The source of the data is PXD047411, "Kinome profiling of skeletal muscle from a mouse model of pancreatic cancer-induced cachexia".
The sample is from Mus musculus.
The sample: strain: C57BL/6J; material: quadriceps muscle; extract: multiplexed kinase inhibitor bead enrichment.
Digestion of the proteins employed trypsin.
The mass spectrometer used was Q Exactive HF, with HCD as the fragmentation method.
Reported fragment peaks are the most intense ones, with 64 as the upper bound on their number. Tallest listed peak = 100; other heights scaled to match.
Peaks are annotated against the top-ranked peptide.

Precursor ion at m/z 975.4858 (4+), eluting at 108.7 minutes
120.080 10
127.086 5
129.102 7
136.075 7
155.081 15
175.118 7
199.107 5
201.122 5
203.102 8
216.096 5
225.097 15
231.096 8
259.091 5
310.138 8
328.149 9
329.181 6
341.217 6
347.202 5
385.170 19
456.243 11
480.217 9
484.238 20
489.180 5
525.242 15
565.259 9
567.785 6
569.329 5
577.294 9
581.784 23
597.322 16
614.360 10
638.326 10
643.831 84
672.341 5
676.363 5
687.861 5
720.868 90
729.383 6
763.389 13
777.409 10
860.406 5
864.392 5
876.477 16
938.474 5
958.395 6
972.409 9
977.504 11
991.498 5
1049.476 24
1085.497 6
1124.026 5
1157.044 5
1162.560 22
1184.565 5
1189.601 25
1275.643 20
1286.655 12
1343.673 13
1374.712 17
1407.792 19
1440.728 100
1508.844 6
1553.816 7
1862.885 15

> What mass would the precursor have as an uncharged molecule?
3897.914 Da, the result of (m/z minus 1.00728) times 4.

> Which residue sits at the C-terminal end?
R = arginine.

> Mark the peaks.
175.12 -> y(1) +R, 347.20 -> y(3) +AT, 577.29 -> y(5) +TE, 676.36 -> y(6) +V, 763.39 -> y(7) +S, 876.48 -> y(8) +L, 991.50 -> y(9) +D, 1189.60 -> y(11) +PT, 1286.66 -> y(12) +P, 643.83 -> y(12)++, 1343.67 -> y(13) +G, 672.34 -> y(13)++, 1440.73 -> y(14) +P, 720.87 -> y(14)++, 1553.82 -> y(15) +I, 777.41 -> y(15)++, 225.10 -> b(2) +SH, 480.22 -> b(5) +PSA, 864.39 -> b(8) +PWT, 1049.48 -> b(10) +GQ, 525.24 -> b(10)++, 1162.56 -> b(11) +I, 581.78 -> b(11)++, 1275.64 -> b(12) +I, 638.33 -> b(12)++, 1374.71 -> b(13) +V, 687.86 -> b(13)++, 1862.89 -> b(17), 1124.03 -> b(21)++, 729.38 -> b(14)-H2O++, 127.09 -> int. PG-CO, 155.08 -> int. PG, 199.11 -> int. PT, 201.12 -> int. VT, 203.10 -> int. TE-CO, 231.10 -> int. TE, 259.09 -> int. EE, 310.14 -> int. EPT-H2O, 328.15 -> int. EPT, 385.17 -> int. PTEG, 484.24 -> int. PTEGV, 489.18 -> int. TEEE, 565.26 -> int. PGPPTD, 597.32 -> int. PTEGVI

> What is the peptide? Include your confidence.
SHPSAPWTGQIIVTEEEPTEGVIPGPPTDLSVTEATR
ID confidence: confident, 99%

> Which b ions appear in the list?
b2, b5, b8, b10, b11, b12, b13, b17 and b21.

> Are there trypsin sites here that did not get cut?
No.